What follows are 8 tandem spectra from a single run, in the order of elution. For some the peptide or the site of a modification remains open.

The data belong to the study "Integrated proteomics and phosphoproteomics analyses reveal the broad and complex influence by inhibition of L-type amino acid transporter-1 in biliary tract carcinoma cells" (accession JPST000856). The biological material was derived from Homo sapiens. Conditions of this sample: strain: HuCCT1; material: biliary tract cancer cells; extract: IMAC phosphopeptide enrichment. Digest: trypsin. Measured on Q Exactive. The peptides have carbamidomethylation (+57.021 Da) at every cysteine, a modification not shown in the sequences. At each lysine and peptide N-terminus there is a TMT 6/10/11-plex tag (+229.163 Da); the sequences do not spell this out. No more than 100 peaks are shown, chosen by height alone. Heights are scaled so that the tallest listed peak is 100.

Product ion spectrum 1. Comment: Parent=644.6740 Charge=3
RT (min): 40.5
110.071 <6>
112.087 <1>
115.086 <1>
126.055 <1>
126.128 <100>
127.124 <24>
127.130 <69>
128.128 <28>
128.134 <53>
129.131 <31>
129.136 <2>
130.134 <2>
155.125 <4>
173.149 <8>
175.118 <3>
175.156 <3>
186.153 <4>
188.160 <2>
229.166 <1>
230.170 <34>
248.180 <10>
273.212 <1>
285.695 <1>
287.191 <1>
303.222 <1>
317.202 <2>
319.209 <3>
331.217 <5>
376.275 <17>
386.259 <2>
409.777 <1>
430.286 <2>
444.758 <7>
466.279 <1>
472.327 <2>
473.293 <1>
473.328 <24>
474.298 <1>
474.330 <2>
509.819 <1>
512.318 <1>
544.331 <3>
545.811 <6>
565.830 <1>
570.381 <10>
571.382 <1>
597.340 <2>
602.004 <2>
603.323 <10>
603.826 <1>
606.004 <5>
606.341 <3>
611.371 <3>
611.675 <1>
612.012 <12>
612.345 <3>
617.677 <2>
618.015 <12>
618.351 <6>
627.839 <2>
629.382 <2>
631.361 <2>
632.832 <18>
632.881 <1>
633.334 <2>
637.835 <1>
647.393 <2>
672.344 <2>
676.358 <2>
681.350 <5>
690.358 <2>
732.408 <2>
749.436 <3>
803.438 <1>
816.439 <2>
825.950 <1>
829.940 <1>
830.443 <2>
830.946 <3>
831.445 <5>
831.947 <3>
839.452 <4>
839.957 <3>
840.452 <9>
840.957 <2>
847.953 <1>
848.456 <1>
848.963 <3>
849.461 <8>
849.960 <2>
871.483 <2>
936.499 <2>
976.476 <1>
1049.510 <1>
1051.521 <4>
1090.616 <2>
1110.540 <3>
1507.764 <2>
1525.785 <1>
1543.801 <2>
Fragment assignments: 126.13 reporter, 127.12 reporter, 127.13 reporter, 128.13 reporter, 128.13 reporter, 129.13 reporter, 129.14 reporter, 130.13 reporter, 230.17 tag ion, 303.22 a1, 331.22 b1, 376.28 y1, 473.33 y2, 474.33 y2 isotope, 545.81 b6^2+, 603.32 b7^2+, 603.83 b7^2+ isotope, 612.01 prec-H3PO4^3+, 612.35 prec-H3PO4^3+ isotope, 629.38 y4-H3PO4, 637.84 b8-H3PO4^2+, 681.35 b9-H3PO4^2+, 1090.62 b6
Assignment: TGKTEDDS[Phospho]SPK - weak, 55%; alternatively TGKTEDDSS[Phospho]PK - very weak, 35%
The site of the modification is ambiguous.
Species: Homo sapiens

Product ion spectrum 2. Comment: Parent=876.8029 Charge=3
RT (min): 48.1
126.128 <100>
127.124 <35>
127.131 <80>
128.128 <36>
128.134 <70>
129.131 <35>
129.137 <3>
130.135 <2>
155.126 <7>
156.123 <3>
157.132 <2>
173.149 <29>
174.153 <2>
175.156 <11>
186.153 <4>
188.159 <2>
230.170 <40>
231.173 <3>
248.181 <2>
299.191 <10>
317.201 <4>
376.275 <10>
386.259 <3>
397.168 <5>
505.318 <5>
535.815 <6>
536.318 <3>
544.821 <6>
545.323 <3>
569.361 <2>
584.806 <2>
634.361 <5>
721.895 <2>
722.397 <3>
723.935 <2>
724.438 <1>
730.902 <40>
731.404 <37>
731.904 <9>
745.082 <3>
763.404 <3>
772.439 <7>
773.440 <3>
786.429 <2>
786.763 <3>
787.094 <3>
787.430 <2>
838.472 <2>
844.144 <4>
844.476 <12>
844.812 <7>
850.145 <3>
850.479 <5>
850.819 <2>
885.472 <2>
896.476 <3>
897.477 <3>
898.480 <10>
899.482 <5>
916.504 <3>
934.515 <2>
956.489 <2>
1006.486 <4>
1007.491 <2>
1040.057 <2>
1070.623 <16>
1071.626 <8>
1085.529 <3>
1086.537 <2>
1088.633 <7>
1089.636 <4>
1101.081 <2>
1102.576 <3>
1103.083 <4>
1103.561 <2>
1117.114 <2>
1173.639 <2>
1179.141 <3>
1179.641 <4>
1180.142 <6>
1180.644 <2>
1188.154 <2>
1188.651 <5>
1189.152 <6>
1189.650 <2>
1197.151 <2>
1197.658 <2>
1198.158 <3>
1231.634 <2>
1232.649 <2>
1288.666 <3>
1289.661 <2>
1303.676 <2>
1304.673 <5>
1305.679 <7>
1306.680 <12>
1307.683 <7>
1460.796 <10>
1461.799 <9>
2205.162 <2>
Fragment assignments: 126.13 reporter, 127.12 reporter, 127.13 reporter, 128.13 reporter, 128.13 reporter, 129.13 reporter, 129.14 reporter, 130.14 reporter, 230.17 tag ion, 231.17 tag ion isotope, 376.28 y1, 397.17 b1, 505.32 y2, 535.82 b6-H3PO4^2+, 536.32 b6-H3PO4^2+ isotope, 569.36 internal PKN, 584.81 b6^2+, 634.36 y3, 721.90 y8-H2O^2+, 722.40 y8-NH3^2+, 730.90 y8^2+, 731.40 y8^2+ isotope, 731.90 y8^2+ 2nd isotope, 763.40 y4, 772.44 internal PTKTD, 773.44 internal PTKTD isotope, 844.14 prec-H3PO4^3+, 934.52 b4-H2O, 956.49 internal PKNEEE, 1006.49 y6, 1007.49 y6 isotope, 1070.62 b6-H3PO4, 1071.63 b6-H3PO4 isotope, 1460.80 y8, 1461.80 y8 isotope
Assignment: S[Phospho]PTKTDPKNEEEEK - very strong, 98%
Formula: C99[13C]16H191N22[15N]4O40P | Share of listed intensity explained: 69% | Bond coverage: 7 of 13 | Species: Homo sapiens | Order taken from the database: P2-D6, P7-K8, N9-E10

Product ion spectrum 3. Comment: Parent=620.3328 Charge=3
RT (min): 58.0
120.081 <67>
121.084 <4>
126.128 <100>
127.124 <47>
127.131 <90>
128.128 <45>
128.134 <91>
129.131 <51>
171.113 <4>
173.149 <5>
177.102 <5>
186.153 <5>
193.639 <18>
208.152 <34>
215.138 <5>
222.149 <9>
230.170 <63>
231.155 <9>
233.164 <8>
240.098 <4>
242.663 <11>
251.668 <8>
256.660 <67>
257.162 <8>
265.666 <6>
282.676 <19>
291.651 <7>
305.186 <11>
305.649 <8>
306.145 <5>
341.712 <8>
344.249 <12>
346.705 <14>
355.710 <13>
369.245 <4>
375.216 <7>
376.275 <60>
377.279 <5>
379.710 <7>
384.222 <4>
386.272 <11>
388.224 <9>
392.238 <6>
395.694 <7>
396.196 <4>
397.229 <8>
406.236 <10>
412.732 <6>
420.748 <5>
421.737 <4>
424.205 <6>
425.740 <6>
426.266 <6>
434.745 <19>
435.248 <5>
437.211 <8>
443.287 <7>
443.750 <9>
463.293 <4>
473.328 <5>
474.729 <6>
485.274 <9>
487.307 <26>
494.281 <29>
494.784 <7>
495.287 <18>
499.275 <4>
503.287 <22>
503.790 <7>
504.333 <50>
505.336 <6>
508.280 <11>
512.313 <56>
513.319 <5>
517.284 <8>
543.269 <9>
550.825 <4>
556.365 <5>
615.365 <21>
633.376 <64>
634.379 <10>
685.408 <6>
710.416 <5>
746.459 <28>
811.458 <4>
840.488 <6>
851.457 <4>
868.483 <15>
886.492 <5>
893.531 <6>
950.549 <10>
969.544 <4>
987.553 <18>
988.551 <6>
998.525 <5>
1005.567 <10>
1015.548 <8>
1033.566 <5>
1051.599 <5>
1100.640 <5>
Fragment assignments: 120.08 immonium F, 121.08 immonium F isotope, 126.13 reporter, 127.12 reporter, 127.13 reporter, 128.13 reporter, 128.13 reporter, 129.13 reporter, 193.64 b1^2+, 222.15 b2^2+, 230.17 tag ion, 256.66 b3-H3PO4^2+, 257.16 b3-H3PO4^2+ isotope, 305.19 b4-H3PO4^2+, 305.65 b3^2+, 306.15 internal TGF, 355.71 b5-H3PO4^2+, 376.28 y1, 377.28 y1 isotope, 386.27 b1, 395.69 b5-H2O^2+, 396.20 b5-H2O^2+ isotope, 406.24 b6-H3PO4^2+, 426.27 b2-NH3, 434.75 b7-H3PO4^2+, 435.25 b7-H3PO4^2+ isotope, 474.73 b7-H2O^2+, 487.31 y2-NH3, 504.33 y2, 505.34 y2 isotope, 508.28 b8-H3PO4^2+, 512.31 b3-H3PO4, 513.32 b3-H3PO4 isotope, 615.37 y3-H2O, 633.38 y3, 634.38 y3 isotope, 710.42 b5-H3PO4, 746.46 y4, 811.46 b6-H3PO4, 868.48 b7-H3PO4, 893.53 y5, 950.55 y6, 1015.55 b8-H3PO4, 1051.60 y7
Assignment: RGS[Phospho]PTTGFIEQK - very strong, 99%
Formula: C73[13C]8H134N19[15N]2O26P | Share of listed intensity explained: 71% | Bond coverage: 10 of 11 | Species: Homo sapiens | Order taken from the database: P4-T5

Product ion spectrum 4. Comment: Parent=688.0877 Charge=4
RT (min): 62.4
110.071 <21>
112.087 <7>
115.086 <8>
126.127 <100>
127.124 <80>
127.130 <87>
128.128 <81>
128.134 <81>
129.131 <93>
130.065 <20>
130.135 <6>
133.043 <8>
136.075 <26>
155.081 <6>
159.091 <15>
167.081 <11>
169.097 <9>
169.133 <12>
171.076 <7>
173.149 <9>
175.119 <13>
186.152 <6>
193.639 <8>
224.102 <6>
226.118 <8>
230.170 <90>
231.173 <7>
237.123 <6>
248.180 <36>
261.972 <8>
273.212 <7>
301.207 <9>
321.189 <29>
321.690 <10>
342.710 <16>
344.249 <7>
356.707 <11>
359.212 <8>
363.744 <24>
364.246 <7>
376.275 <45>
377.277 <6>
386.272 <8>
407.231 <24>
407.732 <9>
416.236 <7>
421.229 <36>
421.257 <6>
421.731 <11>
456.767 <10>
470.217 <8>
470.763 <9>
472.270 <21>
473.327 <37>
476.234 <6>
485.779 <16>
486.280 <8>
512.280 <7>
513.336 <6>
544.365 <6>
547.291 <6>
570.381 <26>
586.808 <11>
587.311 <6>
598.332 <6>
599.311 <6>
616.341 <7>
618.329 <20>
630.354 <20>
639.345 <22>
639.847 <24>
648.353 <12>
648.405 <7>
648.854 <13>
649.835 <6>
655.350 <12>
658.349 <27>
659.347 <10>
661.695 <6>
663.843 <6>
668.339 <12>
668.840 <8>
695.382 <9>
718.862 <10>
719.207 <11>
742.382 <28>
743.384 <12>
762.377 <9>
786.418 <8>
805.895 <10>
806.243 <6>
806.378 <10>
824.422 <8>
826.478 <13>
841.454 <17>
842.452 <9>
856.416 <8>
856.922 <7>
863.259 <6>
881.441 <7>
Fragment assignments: 112.09 immonium R-NH3, 126.13 reporter, 127.12 reporter, 127.13 reporter, 128.13 reporter, 128.13 reporter, 129.13 reporter, 130.14 reporter, 136.08 immonium Y, 159.09 immonium W, 193.64 b1^2+, 230.17 tag ion, 231.17 tag ion isotope, 321.19 b3-H3PO4^2+, 321.69 b3-H3PO4^2+ isotope, 356.71 b4-H3PO4^2+, 363.74 y4^2+, 364.25 y4^2+ isotope, 376.28 y1, 377.28 y1 isotope, 386.27 b1, 421.23 b5-H3PO4^2+, 421.26 y5^2+, 421.73 b5-H3PO4^2+ isotope, 470.22 b5^2+, 470.76 b6-H3PO4^2+, 473.33 y2, 485.78 y6^2+, 486.28 y6^2+ isotope, 570.38 y3, 586.81 y8^2+, 587.31 y8^2+ isotope, 668.34 y9^2+, 668.84 y9^2+ isotope, 718.86 y10^2+, 762.38 y11^2+, 805.90 y12^2+, 841.45 b5-H3PO4, 842.45 b5-H3PO4 isotope, 856.42 y13^2+, 856.92 y13^2+ isotope
Assignment: RWS[Phospho]AEVTSSTYSDEDRPPK - very strong, 99%
Formula: C110[13C]8H184N29[15N]2O42P | Share of listed intensity explained: 62% | Bond coverage: 14 of 18 | Species: Homo sapiens | Order taken from the database: W2-E5, S12-D13

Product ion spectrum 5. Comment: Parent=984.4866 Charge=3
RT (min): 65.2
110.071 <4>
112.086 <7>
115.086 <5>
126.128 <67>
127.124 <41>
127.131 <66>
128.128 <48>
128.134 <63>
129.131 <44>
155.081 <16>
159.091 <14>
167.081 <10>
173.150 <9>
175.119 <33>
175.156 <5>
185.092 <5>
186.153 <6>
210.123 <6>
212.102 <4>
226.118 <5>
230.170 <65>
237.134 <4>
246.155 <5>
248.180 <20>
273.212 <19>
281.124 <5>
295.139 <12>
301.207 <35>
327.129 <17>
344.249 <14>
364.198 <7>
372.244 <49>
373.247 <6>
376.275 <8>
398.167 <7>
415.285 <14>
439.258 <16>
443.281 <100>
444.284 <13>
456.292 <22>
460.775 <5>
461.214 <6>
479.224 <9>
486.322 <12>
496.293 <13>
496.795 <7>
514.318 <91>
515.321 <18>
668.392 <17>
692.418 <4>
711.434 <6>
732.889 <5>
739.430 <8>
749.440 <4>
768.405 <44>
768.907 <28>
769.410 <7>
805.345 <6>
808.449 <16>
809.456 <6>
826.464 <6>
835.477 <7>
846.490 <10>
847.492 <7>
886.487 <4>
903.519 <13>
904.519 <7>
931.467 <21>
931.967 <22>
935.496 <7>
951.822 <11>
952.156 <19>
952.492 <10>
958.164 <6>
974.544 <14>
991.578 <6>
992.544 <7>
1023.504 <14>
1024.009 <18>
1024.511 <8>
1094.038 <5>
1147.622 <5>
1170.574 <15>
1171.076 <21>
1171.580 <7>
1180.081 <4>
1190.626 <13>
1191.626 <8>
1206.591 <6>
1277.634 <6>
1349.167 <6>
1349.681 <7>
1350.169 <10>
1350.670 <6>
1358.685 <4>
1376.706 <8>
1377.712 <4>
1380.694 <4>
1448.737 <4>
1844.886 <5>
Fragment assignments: 112.09 immonium R-NH3, 126.13 reporter, 127.12 reporter, 127.13 reporter, 128.13 reporter, 128.13 reporter, 129.13 reporter, 155.08 internal PG, 159.09 immonium W, 167.08 internal SP-H2O, 175.12 y1, 185.09 internal SP, 212.10 internal PGG, 226.12 internal APG, 230.17 tag ion, 246.16 y2, 273.21 a1, 301.21 b1, 327.13 internal PGGD, 344.25 a2, 372.24 b2, 373.25 b2 isotope, 398.17 internal PGGDA, 415.29 a3, 443.28 b3, 444.28 b3 isotope, 456.29 y4, 460.78 y9^2+, 486.32 a4, 496.29 y10^2+, 496.80 y10^2+ isotope, 514.32 b4, 515.32 b4 isotope, 668.39 b6, 692.42 y6-NH3, 711.43 a7, 732.89 y14^2+, 739.43 b7, 749.44 y7-NH3, 768.41 y15^2+, 768.91 y15^2+ isotope, 769.41 y15^2+ 2nd isotope, 808.45 b8-H2O, 809.46 b8-H2O isotope, 826.46 b8, 846.49 y8-NH3, 847.49 y8-NH3 isotope, 903.52 y9-NH3, 904.52 y9-NH3 isotope, 931.47 y19^2+, 931.97 y19^2+ isotope, 951.82 prec-H3PO4^3+, 952.16 prec-H3PO4^3+ isotope, 952.49 prec-H3PO4^3+ 2nd isotope, 974.54 y10-NH3, 991.58 y10, 1170.57 y25-H3PO4^2+, 1171.08 y25-H3PO4^2+ isotope, 1171.58 y25-H3PO4^2+ 2nd isotope, 1190.63 y12-NH3, 1191.63 y12-NH3 isotope, 1376.71 y13-NH3, 1377.71 y13-NH3 isotope, 1844.89 y19-NH3
Assignment: AAAAPGASPS[Phospho]PGGDAAWSEAGPGPRPLAR - weak, 55%; alternatively AAAAPGAS[Phospho]PSPGGDAAWSEAGPGPRPLAR - weak, 45%
The site of the modification is ambiguous.
Species: Homo sapiens

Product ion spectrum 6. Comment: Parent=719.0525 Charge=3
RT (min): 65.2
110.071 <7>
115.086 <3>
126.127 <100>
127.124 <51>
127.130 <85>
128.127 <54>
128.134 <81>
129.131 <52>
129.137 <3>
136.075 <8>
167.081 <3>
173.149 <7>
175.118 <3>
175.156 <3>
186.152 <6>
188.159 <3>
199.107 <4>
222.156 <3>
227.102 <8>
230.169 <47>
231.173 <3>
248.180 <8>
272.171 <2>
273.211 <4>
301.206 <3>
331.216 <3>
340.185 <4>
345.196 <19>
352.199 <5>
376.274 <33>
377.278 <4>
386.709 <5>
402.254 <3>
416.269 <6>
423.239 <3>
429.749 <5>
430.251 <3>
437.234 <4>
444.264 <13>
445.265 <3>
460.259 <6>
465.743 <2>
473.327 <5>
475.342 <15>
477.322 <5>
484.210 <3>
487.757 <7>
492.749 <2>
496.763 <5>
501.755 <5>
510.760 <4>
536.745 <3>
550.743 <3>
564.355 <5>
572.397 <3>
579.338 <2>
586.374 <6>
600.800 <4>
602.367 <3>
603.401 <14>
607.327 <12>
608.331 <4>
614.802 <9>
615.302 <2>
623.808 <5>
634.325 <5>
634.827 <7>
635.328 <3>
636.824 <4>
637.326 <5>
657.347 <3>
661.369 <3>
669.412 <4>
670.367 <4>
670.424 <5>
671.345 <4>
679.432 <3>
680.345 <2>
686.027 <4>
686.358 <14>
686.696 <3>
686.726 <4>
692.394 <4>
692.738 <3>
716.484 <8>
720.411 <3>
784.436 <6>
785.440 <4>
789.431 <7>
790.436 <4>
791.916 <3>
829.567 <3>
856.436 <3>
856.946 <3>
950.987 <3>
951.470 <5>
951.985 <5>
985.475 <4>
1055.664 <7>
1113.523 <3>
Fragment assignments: 126.13 reporter, 127.12 reporter, 127.13 reporter, 128.13 reporter, 128.13 reporter, 129.13 reporter, 129.14 reporter, 230.17 tag ion, 231.17 tag ion isotope, 331.22 b1, 340.19 internal PEL, 352.20 b4^2+, 376.27 y1, 377.28 y1 isotope, 386.71 b5-H3PO4^2+, 437.23 b6-H3PO4^2+, 460.26 b2, 475.34 y2, 501.76 b7-H3PO4^2+, 550.74 b7^2+, 586.37 y3-NH3, 603.40 y3, 614.80 b9-H3PO4^2+, 615.30 b9-H3PO4^2+ isotope, 671.35 b10-H3PO4^2+, 686.36 b4-NH3, 716.48 y4, 791.92 b12-H3PO4^2+, 829.57 y5, 1055.66 y7
Assignment: TESRS[Phospho]TEPELIQVK - strong, 85%; alternatively TESRST[Phospho]EPELIQVK - very weak, 10%
The site of the modification is ambiguous.
Formula: C84[13C]8H158N21[15N]2O33P | Share of listed intensity explained: 67% | Bond coverage: 9 of 13 | Species: Homo sapiens | Order taken from the database: S3-R4, S5-E7, P8-E9

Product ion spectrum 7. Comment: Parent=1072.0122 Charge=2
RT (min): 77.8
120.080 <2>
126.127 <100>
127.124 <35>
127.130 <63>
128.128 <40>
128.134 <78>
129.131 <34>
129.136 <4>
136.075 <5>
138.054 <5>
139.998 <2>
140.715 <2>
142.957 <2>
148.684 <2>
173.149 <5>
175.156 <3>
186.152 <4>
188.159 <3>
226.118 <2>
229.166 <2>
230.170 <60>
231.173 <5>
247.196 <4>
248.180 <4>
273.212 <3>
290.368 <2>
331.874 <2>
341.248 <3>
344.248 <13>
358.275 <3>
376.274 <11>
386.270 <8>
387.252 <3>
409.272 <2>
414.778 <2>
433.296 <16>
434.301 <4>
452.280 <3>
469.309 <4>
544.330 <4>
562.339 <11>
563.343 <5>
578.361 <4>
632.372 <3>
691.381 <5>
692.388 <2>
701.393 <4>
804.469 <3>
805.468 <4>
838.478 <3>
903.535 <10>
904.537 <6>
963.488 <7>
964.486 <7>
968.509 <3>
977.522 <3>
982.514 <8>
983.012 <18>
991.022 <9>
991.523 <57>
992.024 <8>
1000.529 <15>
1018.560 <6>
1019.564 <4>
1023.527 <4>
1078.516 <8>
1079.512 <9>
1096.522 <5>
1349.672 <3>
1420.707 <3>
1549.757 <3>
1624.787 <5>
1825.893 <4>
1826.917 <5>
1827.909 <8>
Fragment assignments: 120.08 immonium F, 126.13 reporter, 127.12 reporter, 127.13 reporter, 128.13 reporter, 128.13 reporter, 129.13 reporter, 129.14 reporter, 136.08 immonium Y, 230.17 tag ion, 231.17 tag ion isotope, 358.28 a1, 376.27 y1, 386.27 b1, 433.30 y2, 434.30 y2 isotope, 469.31 b2-CH4SO, 544.33 y3-H2O, 562.34 y3, 563.34 y3 isotope, 632.37 b3-CH4SO, 691.38 y4, 692.39 y4 isotope, 804.47 y5, 903.54 y6, 904.54 y6 isotope, 1018.56 y7, 1019.56 y7 isotope, 1349.67 y10-H3PO4
Assignment: RM[Oxidation]YS[Phospho]FDDVLEEGK - very strong, 98%
Formula: C85[13C]8H146N19[15N]2O32PS | Share of listed intensity explained: 66% | Bond coverage: 8 of 12 | Species: Homo sapiens | Order taken from the database: M2-D6

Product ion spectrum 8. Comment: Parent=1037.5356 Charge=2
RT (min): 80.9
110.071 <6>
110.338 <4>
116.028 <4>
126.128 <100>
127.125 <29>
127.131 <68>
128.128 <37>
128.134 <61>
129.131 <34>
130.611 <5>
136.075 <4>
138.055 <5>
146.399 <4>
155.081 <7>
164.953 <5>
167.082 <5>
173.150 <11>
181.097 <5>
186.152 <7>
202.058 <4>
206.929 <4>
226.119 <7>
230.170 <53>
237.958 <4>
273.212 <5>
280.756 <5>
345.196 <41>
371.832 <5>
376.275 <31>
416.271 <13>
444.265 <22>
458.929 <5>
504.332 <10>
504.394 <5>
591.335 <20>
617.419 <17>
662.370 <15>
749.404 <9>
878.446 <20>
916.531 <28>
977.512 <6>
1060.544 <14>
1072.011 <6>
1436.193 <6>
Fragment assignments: 126.13 reporter, 127.13 reporter, 127.13 reporter, 128.13 reporter, 128.13 reporter, 129.13 reporter, 230.17 tag ion, 345.20 b1, 376.28 y1, 416.27 a2, 444.27 b2, 504.33 y2, 591.34 b3, 617.42 y3, 662.37 b4, 749.40 b5, 878.45 b6, 916.53 y6, 977.51 b7, 1060.54 b8-H3PO4
Assignment: DVFASEVT[Phospho]PSDLQK - strong, 90%
Formula: C83[13C]8H147N18[15N]2O32P | Share of listed intensity explained: 83% | Bond coverage: 11 of 13 | Species: Homo sapiens | Order taken from the database: P9-D11